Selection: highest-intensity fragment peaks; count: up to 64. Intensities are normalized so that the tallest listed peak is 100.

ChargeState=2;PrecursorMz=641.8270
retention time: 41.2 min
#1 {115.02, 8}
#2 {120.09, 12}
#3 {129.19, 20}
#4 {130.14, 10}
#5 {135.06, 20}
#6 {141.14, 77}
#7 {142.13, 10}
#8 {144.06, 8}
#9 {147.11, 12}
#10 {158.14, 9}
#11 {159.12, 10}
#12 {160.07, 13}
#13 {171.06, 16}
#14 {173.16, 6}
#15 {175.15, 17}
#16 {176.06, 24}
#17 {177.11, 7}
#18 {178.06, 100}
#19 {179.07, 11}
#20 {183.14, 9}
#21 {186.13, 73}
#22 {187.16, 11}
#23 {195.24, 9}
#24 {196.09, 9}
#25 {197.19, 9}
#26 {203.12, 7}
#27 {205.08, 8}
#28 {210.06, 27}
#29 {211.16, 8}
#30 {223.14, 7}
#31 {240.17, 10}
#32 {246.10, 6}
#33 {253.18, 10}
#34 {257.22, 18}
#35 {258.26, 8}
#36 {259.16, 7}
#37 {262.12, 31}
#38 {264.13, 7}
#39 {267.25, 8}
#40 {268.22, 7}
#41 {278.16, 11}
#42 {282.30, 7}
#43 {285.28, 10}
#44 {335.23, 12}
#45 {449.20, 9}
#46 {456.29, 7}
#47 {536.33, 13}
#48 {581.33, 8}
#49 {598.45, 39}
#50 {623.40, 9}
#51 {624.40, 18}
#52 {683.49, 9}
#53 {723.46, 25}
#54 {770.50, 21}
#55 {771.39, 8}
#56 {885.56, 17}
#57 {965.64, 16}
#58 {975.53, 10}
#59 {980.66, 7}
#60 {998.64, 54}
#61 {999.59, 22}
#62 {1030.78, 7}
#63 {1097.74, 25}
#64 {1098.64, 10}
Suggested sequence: [Carbamidomethyl]-KVLDSFSNGMK [0.75]; K[Carbamidomethyl]VLDSFSNGMK [0.10]
Same sequence; the site is what is uncertain.
Precursor neutral mass: 1281.639 Da
Fragment annotation under the best match: 120.09 (imm. F) | 129.19 (y1-18) | 147.11 (y1) | 158.14 (a1) | 186.13 (b1) | 257.22 (a2) | 267.25 (b2-18) | 278.16 (y2) | 285.28 (b2) | 335.23 (y3) | 449.20 (y4) | 536.33 (y5) | 683.49 (y6) | 770.50 (y7) | 771.39 (y7+i) | 885.56 (y8) | 980.66 (y9-18) | 998.64 (y9) | 999.59 (y9+i) | 1097.74 (y10) | 1098.64 (y10+i)

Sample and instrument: The sample was digested using trypsin. Precursor fragmentation: HCD. Fragment m/z values are accurate only to about 0.5.